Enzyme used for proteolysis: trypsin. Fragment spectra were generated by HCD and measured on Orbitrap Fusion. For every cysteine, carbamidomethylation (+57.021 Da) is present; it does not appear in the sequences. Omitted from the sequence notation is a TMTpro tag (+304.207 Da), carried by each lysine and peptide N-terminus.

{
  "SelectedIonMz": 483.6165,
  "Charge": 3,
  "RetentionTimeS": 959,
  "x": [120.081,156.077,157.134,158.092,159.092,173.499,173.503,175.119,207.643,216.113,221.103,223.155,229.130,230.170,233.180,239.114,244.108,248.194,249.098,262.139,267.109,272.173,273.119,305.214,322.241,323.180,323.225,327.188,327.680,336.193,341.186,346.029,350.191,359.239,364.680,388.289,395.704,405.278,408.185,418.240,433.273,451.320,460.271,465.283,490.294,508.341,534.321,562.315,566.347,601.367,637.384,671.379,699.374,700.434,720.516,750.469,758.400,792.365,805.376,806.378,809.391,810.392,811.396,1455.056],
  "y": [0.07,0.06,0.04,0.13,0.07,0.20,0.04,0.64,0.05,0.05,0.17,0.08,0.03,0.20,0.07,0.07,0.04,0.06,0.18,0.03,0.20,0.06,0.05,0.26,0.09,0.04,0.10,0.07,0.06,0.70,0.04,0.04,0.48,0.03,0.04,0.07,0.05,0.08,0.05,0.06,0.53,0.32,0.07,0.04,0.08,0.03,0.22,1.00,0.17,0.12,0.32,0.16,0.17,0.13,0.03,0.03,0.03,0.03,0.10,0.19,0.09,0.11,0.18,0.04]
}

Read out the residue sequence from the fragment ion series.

The neutral mass is 1447.828 Da for the 3+ precursor at m/z 483.6165.

Reading from the C-terminal end, the y series starts at water plus a proton (19.018):
y1 451.320: +432.302 = K(+304.21)
y2 566.347: +115.027 = D
y3 637.384: +71.037 = A
y4 750.469: +113.085 = L/I
Step from the last y ion to MH+: 698.37 = a stretch of undetermined residues

Stepping through the b ions from the N-terminus, beginning from a proton (1.007):
b1 433.273: +432.266 = Q with the terminal +304.21
b2 562.315: +129.042 = E
b3 699.374: +137.059 = H

So the match is QEHIADK, and its mass works out to 1447.828 Da. The masses do not tell L from I, so that choice is not read from the ladders.

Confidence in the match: 95%
Identified fragments:
- 451.320: y1 +K
- 566.347: y2 +D
- 637.384: y3 +A
- 750.469: y4 +I
- 433.273: b1 +Q
- 562.315: b2 +E
- 699.374: b3 +H
- 350.191: b3^2+
- 341.186: b3-H2O^2+
- 405.278: a1
- 534.321: a2
- 671.379: a3
- 305.214: tag ion